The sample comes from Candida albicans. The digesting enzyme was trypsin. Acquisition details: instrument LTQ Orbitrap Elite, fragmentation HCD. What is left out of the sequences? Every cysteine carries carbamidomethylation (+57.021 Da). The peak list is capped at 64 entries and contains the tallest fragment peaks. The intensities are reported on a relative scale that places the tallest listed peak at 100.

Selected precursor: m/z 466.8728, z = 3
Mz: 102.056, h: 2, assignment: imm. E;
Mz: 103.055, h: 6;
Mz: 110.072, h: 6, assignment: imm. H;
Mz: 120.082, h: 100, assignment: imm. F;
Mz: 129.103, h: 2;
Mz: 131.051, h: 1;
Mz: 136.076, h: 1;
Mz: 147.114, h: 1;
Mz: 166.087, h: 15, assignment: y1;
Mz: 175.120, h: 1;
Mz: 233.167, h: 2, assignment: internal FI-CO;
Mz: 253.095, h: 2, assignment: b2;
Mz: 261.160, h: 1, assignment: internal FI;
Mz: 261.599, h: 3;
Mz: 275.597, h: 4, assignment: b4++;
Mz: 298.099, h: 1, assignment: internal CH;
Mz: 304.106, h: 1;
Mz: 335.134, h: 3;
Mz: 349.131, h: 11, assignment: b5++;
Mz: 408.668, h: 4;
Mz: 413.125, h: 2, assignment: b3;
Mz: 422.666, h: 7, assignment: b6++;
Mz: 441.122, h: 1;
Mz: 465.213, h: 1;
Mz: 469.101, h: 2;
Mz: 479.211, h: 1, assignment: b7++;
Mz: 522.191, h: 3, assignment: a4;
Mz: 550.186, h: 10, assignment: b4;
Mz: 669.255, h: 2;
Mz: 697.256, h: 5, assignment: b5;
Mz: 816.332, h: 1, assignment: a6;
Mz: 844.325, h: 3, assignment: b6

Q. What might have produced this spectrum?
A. HDCHFFIEFF (0.99)

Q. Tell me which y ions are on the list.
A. y1.

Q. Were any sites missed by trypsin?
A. No.

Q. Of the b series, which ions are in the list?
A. b2, b3, b4, b5, b6 and b7.